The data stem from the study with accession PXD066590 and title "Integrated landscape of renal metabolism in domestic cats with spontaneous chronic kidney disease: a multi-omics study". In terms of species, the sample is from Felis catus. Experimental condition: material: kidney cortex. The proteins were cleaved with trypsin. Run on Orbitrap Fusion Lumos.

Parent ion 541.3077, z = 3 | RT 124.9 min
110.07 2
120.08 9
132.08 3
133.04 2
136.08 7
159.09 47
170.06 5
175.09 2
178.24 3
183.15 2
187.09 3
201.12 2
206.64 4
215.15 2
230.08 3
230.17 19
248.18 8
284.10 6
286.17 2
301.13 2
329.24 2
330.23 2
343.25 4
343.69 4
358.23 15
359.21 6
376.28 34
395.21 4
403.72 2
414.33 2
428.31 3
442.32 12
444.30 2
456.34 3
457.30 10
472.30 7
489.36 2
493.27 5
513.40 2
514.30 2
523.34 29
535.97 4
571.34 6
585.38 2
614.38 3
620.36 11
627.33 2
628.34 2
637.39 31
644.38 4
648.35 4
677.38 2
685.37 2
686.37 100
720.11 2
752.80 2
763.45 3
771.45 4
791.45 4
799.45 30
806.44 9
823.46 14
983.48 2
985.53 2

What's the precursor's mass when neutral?
1620.901 Da, from (m/z − 1.00728) × 3.

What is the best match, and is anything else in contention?
[+229.1629]-QVNDIWNFK[+229.1629] [99%]

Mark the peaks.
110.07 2 n/a
120.08 9 imm(F)
132.08 3 n/a
133.04 2 n/a
136.08 7 n/a
159.09 47 imm(W)
170.06 5 n/a
175.09 2 n/a
178.24 3 n/a
183.15 2 n/a
187.09 3 n/a
201.12 2 n/a
206.64 4 n/a
215.15 2 n/a
230.08 3 int(ND)
230.17 19 whole tag
248.18 8 n/a
284.10 6 n/a
286.17 2 n/a
301.13 2 int(WN)
329.24 2 n/a
330.23 2 a(1)
343.25 4 n/a
343.69 4 n/a
358.23 15 b(1)
359.21 6 n/a
376.28 34 y(1)
395.21 4 n/a
403.72 2 y(4)-NH3²⁺
414.33 2 n/a
428.31 3 n/a
442.32 12 n/a
444.30 2 n/a
456.34 3 n/a
457.30 10 b(2)
472.30 7 n/a
489.36 2 n/a
493.27 5 n/a
513.40 2 n/a
514.30 2 n/a
523.34 29 y(2)
535.97 4 n/a
571.34 6 b(3)
585.38 2 n/a
614.38 3 n/a
620.36 11 y(3)-NH3
627.33 2 n/a
628.34 2 n/a
637.39 31 y(3)
644.38 4 n/a
648.35 4 n/a
677.38 2 n/a
685.37 2 n/a
686.37 100 b(4)
720.11 2 n/a
752.80 2 n/a
763.45 3 n/a
771.45 4 a(5)
791.45 4 n/a
799.45 30 b(5)
806.44 9 y(4)-NH3
823.46 14 y(4)
983.48 2 n/a
985.53 2 b(6)

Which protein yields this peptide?
CN hydrolase domain-containing protein (UPB1, A0ABI8A9B9), residues 349 to 357.

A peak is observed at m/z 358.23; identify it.
mz=358.23; ion=b(1); description=the first residue (Q), charge 1+

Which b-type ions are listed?
b1, b2, b3, b4, b5 and b6.

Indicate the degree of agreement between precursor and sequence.
The calculated m/z comes out at 541.3083, for an error of -1.0 ppm.